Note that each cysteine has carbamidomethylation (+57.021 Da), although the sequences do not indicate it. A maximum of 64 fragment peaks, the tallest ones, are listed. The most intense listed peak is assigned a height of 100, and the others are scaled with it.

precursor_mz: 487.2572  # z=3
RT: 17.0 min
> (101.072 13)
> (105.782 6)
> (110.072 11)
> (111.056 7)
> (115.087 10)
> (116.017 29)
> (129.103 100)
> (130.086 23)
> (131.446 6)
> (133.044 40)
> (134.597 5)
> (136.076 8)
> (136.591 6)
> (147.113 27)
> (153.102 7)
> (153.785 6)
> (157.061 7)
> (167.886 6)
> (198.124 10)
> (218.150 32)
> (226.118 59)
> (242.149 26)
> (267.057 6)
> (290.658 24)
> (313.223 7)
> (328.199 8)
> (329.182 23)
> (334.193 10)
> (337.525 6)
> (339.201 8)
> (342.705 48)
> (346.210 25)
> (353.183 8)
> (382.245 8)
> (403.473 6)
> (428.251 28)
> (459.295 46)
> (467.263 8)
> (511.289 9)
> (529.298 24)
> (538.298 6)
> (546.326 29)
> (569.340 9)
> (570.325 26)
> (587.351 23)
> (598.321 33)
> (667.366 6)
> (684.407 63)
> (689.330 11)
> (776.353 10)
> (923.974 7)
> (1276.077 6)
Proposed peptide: KALDTCSPQLQAK
Est. probability: 99%
Precursor error: -0.2 ppm
Backbone bonds with an ion: 10 of 12
Protein match: carbonyl reductase (NADPH) (DHCA, B5X438)
Residues: 144-156
Protein's organism: Salmo salar
Neutral mass: 1458.750 Da
Fragment matches:
101.072	imm Q
129.103	y1-H2O
130.086	y1-NH3
133.044	imm C(cam)
147.113	y1
198.124	internal PQ-CO
218.150	y2
226.118	internal PQ
242.149	internal QL
313.223	b3
328.199	y3-H2O
329.182	y3-NH3
334.193	y6-NH3²⁺
339.201	internal PQL
342.705	y6²⁺
346.210	y3
428.251	b4
459.295	y4
467.263	internal PQLQ
511.289	b5-H2O
529.298	b5
538.298	internal PQLQA
570.325	y5-NH3
587.351	y5
684.407	y6
689.330	b6
776.353	b7

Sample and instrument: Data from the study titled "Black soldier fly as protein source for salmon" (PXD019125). Organism: Salmo salar. Proteins were subjected to digestion with trypsin. Recorded with HCD fragmentation (instrument: Q Exactive).